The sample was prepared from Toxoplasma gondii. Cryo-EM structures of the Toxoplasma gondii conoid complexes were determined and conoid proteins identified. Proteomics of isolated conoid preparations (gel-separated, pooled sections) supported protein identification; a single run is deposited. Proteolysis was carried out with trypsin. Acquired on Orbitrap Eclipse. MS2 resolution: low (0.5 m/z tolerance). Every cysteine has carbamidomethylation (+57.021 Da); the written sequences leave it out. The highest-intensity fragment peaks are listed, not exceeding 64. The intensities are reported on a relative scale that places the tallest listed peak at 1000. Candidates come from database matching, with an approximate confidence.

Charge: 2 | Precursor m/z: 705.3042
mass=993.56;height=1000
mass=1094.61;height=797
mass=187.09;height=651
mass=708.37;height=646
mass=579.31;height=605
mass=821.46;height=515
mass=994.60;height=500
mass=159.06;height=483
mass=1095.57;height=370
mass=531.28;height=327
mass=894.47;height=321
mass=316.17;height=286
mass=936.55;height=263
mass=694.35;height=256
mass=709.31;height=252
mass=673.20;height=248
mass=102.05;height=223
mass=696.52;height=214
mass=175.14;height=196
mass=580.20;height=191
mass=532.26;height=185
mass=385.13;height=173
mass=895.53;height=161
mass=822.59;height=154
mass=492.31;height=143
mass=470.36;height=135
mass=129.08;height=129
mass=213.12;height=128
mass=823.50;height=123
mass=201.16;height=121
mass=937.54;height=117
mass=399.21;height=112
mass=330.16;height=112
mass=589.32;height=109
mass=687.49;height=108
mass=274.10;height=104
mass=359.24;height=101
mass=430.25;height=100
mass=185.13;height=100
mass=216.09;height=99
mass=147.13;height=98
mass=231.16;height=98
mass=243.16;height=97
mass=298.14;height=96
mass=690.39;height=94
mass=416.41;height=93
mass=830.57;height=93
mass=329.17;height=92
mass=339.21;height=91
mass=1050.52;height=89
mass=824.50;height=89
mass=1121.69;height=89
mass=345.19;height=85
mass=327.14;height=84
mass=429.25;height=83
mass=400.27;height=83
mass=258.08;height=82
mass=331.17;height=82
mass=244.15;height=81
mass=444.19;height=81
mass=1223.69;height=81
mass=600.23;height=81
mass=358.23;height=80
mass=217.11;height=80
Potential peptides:
* DAETGDLESSTER: secure
Molecular formula: C54H88N16O28; Calculated mass: 1408.5954 Da; Error: -1.1 ppm; Explained intensity: 61%; Bonds covered: 9 of 12; Source protein: Uncharacterized protein (TGME49_271090, S8F1J0); Neutral mass: 1408.594 Da
Explained peaks: 159.06 [a2] | 175.14 [y1] | 187.09 [b2] | 298.14 [b3-18] | 316.17 [b3] | 399.21 [b4-18] | 492.31 [y4] | 579.31 [y5] | 580.20 [y5 13C] | 589.32 [b6] | 690.39 [y6-18] | 696.52 [p-18^2+] | 708.37 [y6] | 709.31 [y6 13C] | 821.46 [y7] | 822.59 [y7 13C] | 936.55 [y8] | 937.54 [y8 13C] | 993.56 [y9] | 994.60 [y9 13C] | 1094.61 [y10] | 1095.57 [y10 13C] | 1223.69 [y11]